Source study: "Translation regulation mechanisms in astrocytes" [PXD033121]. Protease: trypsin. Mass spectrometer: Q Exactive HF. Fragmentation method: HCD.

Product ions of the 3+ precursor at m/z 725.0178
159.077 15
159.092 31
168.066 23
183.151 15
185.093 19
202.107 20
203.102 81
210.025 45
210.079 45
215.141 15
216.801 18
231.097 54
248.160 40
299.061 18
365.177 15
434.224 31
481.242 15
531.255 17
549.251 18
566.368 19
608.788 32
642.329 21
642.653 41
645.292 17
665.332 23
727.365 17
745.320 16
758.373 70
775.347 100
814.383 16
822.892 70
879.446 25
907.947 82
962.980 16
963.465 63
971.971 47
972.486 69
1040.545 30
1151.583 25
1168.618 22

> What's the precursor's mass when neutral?
The m/z less the proton mass (1.00728), all multiplied by 3, is 2172.032 Da.

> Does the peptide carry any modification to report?
No, nothing to report.

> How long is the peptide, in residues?
The peptide is 19 residues long.

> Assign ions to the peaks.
{"159.09": "immonium W", "203.10": "a2+", "231.10": "b2+", "248.16": "y2+", "434.22": "y4+", "549.25": "y5+", "608.79": "y11++", "642.33": "b11++", "665.33": "y12++", "758.37": "y13++", "775.35": "y7+", "814.38": "y14-NH3++", "822.89": "y14++", "879.45": "y15++", "907.95": "y16++", "962.98": "y17-H2O++", "963.47": "b17++", "971.97": "y17++"}

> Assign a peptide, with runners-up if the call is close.
TEQGLEWIGRIDPEDGETK - 0.99

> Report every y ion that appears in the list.
y2, y4, y5, y7, y11, y12, y13, y14, y15, y16 and y17.

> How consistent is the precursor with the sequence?
Referenced to the computed m/z of 725.0184, the error is -0.9 ppm.